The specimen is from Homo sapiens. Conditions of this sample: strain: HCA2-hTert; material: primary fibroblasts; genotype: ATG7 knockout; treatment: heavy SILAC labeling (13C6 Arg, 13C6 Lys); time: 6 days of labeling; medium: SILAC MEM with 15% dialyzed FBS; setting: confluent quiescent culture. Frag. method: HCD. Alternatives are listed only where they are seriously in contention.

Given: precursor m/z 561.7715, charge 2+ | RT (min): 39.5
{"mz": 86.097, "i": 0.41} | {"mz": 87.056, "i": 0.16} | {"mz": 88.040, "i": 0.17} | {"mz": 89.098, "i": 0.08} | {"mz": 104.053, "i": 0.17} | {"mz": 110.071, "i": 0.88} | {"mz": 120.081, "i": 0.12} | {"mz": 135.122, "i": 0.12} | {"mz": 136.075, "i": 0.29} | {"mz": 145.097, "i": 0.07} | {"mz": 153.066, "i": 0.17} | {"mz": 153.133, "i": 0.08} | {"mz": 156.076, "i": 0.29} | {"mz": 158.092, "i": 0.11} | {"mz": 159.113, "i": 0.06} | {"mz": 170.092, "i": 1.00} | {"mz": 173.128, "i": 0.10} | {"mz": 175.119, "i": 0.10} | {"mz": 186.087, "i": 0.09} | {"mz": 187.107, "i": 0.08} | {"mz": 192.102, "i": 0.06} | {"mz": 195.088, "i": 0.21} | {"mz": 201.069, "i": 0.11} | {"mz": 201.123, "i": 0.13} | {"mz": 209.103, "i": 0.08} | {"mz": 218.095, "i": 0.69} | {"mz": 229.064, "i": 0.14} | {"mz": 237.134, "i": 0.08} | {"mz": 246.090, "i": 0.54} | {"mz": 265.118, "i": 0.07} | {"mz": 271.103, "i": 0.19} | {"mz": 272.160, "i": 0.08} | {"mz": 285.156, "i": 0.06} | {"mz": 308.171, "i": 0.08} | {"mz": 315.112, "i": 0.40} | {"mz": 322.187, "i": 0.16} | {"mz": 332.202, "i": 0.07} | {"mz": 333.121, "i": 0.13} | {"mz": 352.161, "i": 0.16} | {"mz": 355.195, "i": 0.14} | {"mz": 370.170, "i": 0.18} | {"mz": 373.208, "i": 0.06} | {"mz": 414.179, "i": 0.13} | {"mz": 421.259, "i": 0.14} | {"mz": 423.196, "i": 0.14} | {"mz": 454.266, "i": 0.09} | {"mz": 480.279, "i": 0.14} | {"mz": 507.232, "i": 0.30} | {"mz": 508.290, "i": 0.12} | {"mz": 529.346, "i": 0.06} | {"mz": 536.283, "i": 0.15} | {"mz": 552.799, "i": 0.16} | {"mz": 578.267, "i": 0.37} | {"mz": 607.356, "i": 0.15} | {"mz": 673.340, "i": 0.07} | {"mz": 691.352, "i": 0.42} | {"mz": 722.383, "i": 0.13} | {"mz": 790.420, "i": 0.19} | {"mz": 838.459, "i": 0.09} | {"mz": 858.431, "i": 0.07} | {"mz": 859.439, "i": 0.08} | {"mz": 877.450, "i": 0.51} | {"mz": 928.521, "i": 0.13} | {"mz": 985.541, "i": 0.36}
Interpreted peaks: 156.076 = y1 +H; 271.103 = y2 +D; 370.170 = y3 +V; 507.232 = y4 +H; 578.267 = y5 +A; 691.352 = y6 +I; 790.420 = y7 +V; 877.450 = y8 +S; 246.090 = b2 +NM; 333.121 = b3 +S; 352.161 = y3-H2O; 673.340 = y6-H2O; 859.439 = y8-H2O; 229.064 = b2-NH3; 315.112 = b3-H2O; 414.179 = b4-H2O; 87.056 = a1; 218.095 = a2; 159.113 = int(SV-CO); 187.107 = int(SV); 209.103 = int(AH); 237.134 = int(HV); 308.171 = int(AHV); 322.187 = int(IAH); 423.196 = int(AHVD); 86.097 = imm. L/I; 88.040 = imm. D; 104.053 = imm. M; 110.071 = imm. H
Putative peptide: NMSVIAHVDH
Probability correct: 99%
Modifications: none; Chemical formula: C47H75N15O15S; Source protein: Elongation factor 2 (EEF2, P13639); Location: 21-30; Protein's organism: Homo sapiens; Neutral mass: 1121.528 Da; Stretches of unproven order: N1-M2